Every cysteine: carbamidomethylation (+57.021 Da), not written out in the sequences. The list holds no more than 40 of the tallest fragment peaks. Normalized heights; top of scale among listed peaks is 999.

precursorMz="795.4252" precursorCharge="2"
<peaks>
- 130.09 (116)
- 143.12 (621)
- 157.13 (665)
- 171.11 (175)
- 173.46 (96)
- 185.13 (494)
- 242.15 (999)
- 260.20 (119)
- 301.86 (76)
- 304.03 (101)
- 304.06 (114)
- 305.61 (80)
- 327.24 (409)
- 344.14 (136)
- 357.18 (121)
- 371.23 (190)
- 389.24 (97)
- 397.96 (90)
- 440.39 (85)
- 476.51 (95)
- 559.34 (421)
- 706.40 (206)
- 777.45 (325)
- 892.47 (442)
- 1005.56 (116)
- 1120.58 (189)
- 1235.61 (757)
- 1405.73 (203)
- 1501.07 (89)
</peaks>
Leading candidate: IAGIDDIN(deam)AFGIEIK (0.99)
Backbone bonds with an ion: 11 of 14
From protein: inorganic diphosphatase (TDSAC_0456, A0A2R4VZ52)
Protein positions: 163-177
Residues the ladder does not order: I1-A2, G11-I12, I14-K15
Ion assignments: 242.15 is b3, 1235.61 is y11, 157.13 is a2, 143.12 is GI-CO internal, 185.13 is b2, 892.47 is y8, 559.34 is y5, 777.45 is y7, 706.40 is y6, 1405.73 is y13, 371.23 is y3-H2O, 1120.58 is y10, 171.11 is GI internal, 344.14 is IDD internal, 357.18 is AGID internal, 260.20 is y2, 130.09 is y1-NH3, 1005.56 is y9, 389.24 is y3

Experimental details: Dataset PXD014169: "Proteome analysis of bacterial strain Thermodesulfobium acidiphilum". Organism of origin: Thermodesulfobium acidiphilum. Recorded for this sample: run type: fraction series; strain: 3127-1; material: cells; extract: tryptic peptides, SCX fractionated. The digesting enzyme was trypsin. Mass spectrometer: Q Exactive. Fragmentation method: HCD.